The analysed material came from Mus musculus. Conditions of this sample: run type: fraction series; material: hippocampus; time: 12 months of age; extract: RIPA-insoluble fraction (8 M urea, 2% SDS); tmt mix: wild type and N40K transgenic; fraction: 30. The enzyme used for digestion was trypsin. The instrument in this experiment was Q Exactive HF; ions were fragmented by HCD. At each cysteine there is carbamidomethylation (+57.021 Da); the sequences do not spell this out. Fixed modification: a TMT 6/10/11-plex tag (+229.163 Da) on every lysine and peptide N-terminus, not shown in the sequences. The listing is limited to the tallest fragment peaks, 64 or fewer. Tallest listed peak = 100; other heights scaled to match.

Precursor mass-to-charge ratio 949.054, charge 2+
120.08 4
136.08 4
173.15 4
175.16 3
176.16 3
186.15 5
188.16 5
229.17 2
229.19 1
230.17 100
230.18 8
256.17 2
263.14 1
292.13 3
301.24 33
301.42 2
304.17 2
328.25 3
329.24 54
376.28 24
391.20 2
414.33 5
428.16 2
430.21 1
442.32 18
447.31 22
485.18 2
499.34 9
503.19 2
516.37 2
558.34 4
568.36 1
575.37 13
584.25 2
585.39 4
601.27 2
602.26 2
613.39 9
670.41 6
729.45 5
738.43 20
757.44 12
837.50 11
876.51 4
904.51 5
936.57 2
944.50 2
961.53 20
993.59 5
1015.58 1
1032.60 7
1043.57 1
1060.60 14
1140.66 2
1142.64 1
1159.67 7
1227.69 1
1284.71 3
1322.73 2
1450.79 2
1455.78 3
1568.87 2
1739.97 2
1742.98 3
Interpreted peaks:
* 376.28 = y1
* 447.31 = y2
* 575.37 = y3
* 738.43 = y4
* 837.50 = y5
* 936.57 = y6
* 993.59 = y7
* 1140.66 = y8
* 1227.69 = y9
* 1284.71 = y10
* 1455.78 = y12
* 1568.87 = y13
* 329.24 = b1
* 442.32 = b2
* 499.34 = b3
* 613.39 = b4
* 670.41 = b5
* 757.44 = b6
* 904.51 = b7
* 961.53 = b8
* 1060.60 = b9
* 1159.67 = b10
* 1322.73 = b11
* 1450.79 = b12
* 558.34 = y3-17
* 944.50 = b8-17
* 1043.57 = b9-17
* 1142.64 = b10-17
* 301.24 = a1
* 414.33 = a2
* 585.39 = a4
* 729.45 = a6
* 876.51 = a7
* 1032.60 = a9
* 256.17 = internal GVV
* 263.14 = internal VY
* 292.13 = internal YQ
* 304.17 = internal FGV
* 391.20 = internal VYQ
* 120.08 = imm. F
* 136.08 = imm. Y
* 230.17 = intact tag
First choice: VIGNGSFGVVYQAK [0.99]
Modifications: only the fixed ones
Theoretical neutral mass: 1896.0875 Da
Explained intensity: 89%
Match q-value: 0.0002
From protein: Glycogen synthase kinase-3 beta (Gsk3b, Q9WV60)
Residues: 61-74